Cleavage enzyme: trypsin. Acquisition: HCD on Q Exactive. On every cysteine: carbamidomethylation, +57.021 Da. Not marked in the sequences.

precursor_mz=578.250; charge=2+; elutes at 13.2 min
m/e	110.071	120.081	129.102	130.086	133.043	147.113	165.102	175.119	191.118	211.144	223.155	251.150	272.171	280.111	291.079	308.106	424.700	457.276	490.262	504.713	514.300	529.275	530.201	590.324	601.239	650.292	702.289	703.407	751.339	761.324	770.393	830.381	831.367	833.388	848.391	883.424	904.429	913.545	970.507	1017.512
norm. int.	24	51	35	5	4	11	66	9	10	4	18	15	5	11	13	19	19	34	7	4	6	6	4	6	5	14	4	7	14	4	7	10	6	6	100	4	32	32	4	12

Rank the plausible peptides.
FCPTCGNATK 0.99

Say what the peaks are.
| m/z | ion |
|---|---|
| 120.081 | F immonium |
| 129.102 | y1-H2O+ |
| 130.086 | y1-NH3+ |
| 133.043 | C(cam) immonium |
| 147.113 | y1+ |
| 280.111 | a2+ |
| 308.106 | b2+ |
| 424.700 | y8++ |
| 490.262 | y5+ |
| 504.713 | y9++ |
| 530.201 | internal-PTCGN |
| 601.239 | internal-PTCGNA |
| 650.292 | y6+ |
| 751.339 | y7+ |
| 830.381 | y8-H2O+ |
| 831.367 | y8-NH3+ |
| 848.391 | y8+ |

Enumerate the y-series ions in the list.
y1, y5, y6, y7, y8 and y9.

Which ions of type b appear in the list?
b2.